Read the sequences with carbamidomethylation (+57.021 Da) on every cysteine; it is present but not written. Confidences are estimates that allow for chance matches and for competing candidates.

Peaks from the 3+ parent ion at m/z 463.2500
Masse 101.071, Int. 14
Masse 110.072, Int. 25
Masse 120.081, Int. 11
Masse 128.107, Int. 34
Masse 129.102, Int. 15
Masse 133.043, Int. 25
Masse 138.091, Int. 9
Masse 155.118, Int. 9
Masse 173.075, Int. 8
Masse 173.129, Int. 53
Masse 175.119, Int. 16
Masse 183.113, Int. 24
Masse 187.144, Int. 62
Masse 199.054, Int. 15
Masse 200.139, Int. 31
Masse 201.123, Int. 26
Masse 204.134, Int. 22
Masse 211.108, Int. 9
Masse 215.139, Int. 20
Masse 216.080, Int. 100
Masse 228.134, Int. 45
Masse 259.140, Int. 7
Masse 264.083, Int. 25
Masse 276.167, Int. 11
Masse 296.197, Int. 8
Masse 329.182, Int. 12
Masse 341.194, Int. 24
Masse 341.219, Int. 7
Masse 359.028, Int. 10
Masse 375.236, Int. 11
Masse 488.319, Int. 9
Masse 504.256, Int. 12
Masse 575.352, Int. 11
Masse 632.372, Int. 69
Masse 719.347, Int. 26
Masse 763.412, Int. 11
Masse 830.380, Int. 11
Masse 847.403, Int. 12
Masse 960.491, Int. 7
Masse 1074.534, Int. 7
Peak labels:
- y2, 204.134
- y3, 341.194
- y4, 504.256
- y6, 719.347
- y7, 847.403
- y8, 960.491
- y9, 1074.534
- b2, 201.123
- y1-H2O, 129.102
- y7-NH3, 830.380
- b2-H2O, 183.113
- b3-H2O, 296.197
- a2, 173.129
- internal TLN, 329.182
- internal LNL, 341.219
- Q immonium, 101.071
- H immonium, 110.072
Likeliest peptide: VTLNLQSQYHGK
Conf.: 99%
PTMs: none; Elemental formula: C61H98N18O19; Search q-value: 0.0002; Precursor neutral mass: 1386.728 Da

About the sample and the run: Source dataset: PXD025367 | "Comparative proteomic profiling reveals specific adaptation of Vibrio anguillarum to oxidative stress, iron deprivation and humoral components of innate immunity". The sample: organism: Vibrio anguillarum. Digestion: trypsin. Fragmentation was carried out by HCD, with Q Exactive as the instrument.